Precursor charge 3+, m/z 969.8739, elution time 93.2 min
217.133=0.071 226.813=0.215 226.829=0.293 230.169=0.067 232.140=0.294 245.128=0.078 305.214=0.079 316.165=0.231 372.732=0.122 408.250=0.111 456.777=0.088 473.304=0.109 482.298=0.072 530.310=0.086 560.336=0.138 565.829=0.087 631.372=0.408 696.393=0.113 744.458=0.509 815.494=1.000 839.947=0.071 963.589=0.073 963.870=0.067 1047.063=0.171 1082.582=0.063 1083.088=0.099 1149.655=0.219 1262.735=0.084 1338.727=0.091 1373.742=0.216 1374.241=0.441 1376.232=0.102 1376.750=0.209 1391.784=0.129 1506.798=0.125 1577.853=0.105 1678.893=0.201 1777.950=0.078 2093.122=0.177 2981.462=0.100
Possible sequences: {"[TMTpro]-PASALAPFAVTADELGEALK[TMTpro]DGR": "99%"}
Modified residues: a TMTpro tag on the N-terminus and a TMTpro tag on K20 | Cleavages seen: 14 of 22 | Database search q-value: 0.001 | From protein: Fumarylacetoacetate hydrolase family protein (Bd0294, Q6MR07) | Position in protein: 194-216 | Order taken from the database: P1-A2, P7-A9, G16-E17, A18-D21, G22-R23
Annotation: 217.133 [int(PF-CO)], 232.140 [y2], 245.128 [int(PF)], 305.214 [intact tag], 316.165 [int(APF)], 473.304 [b2], 482.298 [y6++], 560.336 [b3], 631.372 [b4], 696.393 [y10++], 744.458 [b5], 815.494 [b6], 839.947 [y13++], 963.589 [y6], 963.870 [p-H2O+++], 1047.063 [y17++], 1082.582 [y18++], 1083.088 [y18++ iso1], 1149.655 [y8], 1262.735 [y9], 1338.727 [b21++], 1391.784 [y10], 1506.798 [y11], 1577.853 [y12], 1678.893 [y13], 1777.950 [y14], 2093.122 [y17]

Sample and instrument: The digesting enzyme was trypsin. The experiment used Orbitrap Fusion Lumos as its mass spectrometer.